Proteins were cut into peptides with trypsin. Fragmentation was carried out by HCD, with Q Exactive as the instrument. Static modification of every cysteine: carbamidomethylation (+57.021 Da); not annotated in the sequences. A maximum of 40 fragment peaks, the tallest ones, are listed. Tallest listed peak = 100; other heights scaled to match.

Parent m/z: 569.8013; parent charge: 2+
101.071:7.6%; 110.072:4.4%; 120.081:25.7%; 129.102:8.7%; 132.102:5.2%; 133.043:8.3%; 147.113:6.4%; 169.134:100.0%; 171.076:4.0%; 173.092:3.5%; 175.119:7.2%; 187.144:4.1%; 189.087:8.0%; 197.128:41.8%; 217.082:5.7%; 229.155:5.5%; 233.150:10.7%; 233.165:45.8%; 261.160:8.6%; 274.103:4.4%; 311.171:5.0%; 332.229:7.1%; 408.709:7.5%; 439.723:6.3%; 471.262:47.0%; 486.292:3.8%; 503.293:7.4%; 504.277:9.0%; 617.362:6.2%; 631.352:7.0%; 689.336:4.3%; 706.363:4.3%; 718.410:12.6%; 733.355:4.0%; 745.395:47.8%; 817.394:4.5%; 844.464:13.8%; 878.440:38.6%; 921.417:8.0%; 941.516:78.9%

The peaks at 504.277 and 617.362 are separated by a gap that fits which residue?
Observed difference: 113.085. Matching residue: leucine or isoleucine (L/I). Residue mass: 113.084.

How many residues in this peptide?
10 residues long.

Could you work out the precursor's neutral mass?
1137.588 Da, from (m/z − 1.00728) × 2.

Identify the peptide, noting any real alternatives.
FICTLGDGKK 99%

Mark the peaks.
120.08 → Imm-F
129.10 → y1-H2O
133.04 → Imm-C(cam)
147.11 → y1
233.17 → a2
261.16 → b2
332.23 → y3
439.72 → y8^2+
504.28 → y5
617.36 → y6
718.41 → y7
878.44 → y8